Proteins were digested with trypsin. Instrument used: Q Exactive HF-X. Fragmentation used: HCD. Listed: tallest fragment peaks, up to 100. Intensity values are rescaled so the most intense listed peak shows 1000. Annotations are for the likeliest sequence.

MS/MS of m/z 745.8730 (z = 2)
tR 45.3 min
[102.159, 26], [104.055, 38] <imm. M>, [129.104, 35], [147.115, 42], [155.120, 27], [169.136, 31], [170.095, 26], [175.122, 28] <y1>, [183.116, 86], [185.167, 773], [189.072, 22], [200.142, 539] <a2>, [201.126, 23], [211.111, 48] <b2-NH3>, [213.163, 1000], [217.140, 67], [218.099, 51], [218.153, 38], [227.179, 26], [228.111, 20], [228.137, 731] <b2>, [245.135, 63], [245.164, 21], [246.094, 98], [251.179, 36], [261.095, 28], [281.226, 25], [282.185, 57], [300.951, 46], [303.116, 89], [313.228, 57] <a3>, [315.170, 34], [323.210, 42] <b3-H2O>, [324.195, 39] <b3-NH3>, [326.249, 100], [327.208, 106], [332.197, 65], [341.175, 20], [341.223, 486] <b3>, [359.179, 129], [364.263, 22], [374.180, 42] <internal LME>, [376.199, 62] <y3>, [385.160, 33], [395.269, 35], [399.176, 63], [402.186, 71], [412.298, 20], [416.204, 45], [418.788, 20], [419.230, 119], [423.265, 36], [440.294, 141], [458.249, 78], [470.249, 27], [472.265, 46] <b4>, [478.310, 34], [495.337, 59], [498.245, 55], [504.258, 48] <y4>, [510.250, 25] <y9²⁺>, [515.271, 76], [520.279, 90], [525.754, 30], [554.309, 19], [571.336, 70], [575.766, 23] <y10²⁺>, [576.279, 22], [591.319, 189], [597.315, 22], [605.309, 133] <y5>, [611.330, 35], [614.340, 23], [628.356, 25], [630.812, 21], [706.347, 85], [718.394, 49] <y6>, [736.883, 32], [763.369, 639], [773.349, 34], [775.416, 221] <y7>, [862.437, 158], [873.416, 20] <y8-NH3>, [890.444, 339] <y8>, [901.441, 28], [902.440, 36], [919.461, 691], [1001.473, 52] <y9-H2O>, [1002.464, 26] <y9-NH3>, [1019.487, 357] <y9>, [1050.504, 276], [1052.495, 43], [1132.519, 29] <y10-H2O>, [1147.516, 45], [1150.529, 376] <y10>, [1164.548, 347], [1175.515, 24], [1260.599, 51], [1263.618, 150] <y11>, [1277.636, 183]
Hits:
1. NLLMEN[Deamidated]GITQSNR (confidence 99%)
Formula: C60H103N19O23S
Error: +8.0 ppm
Share of listed intensity explained: 35%
Cleavages seen: 10 of 12
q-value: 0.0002
Neutral mass: 1489.731 Da
Order not shown by the fragments: N1-L2, S11-N12